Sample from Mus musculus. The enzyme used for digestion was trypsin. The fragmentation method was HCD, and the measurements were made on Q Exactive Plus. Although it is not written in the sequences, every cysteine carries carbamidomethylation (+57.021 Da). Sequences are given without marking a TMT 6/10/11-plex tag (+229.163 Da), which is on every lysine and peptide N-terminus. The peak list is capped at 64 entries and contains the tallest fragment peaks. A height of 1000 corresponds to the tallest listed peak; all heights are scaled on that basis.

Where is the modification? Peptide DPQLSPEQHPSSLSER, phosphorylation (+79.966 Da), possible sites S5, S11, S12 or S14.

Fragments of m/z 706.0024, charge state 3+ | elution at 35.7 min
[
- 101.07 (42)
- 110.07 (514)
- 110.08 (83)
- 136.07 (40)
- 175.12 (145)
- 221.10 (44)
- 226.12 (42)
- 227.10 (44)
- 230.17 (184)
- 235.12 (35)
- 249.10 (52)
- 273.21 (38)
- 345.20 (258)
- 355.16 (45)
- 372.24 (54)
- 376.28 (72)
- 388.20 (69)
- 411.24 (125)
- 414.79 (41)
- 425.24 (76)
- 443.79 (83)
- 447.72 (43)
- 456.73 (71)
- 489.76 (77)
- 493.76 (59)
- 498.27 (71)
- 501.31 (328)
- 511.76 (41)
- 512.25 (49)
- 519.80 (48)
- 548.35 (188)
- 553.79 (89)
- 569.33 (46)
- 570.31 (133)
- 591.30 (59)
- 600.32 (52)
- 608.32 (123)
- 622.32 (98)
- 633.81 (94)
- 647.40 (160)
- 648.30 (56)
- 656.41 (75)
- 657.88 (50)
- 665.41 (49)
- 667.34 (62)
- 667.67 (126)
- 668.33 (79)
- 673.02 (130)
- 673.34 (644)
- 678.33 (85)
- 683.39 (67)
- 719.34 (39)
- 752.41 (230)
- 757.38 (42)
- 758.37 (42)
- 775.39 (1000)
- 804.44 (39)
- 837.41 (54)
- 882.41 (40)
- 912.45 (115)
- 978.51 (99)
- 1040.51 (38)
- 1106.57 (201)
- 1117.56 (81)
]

The site turns out to be S5: DPQLS[Phospho]PEQHPSSLSER. Evidence: y11^2+ at 633.81, y7 at 775.39 and y8 at 912.45. Fits S5. Does not fit S11. Modification at S5 explains y11^2+ at 633.81, y7 at 775.39 and y8 at 912.45; modification at S12 does not. Localization to S5 is in line with y11^2+ at 633.81, y7 at 775.39 and y8 at 912.45; localization to S14 is not.

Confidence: 0.99
What each peak is:
Q immonium	101.07
H immonium	110.07
y1	175.12
internal PQ	226.12
internal PE	227.10
cleaved tag	230.17
b1	345.20
internal PEQ	355.16
y7^2+	388.20
y8-H2O^2+	447.72
y8^2+	456.73
y9-H2O^2+	511.76
y9-NH3^2+	512.25
b3	570.31
y5	591.30
b9-H3PO4^2+	622.32
y11^2+	633.81
prec-H3PO4^3+	673.34
y6	678.33
b4	683.39
b5-H3PO4	752.41
y7-H2O	757.38
y7-NH3	758.37
y7	775.39
y15-H3PO4^2+	837.41
y8	912.45
b7-H3PO4	978.51
y9	1040.51
b8-H3PO4	1106.57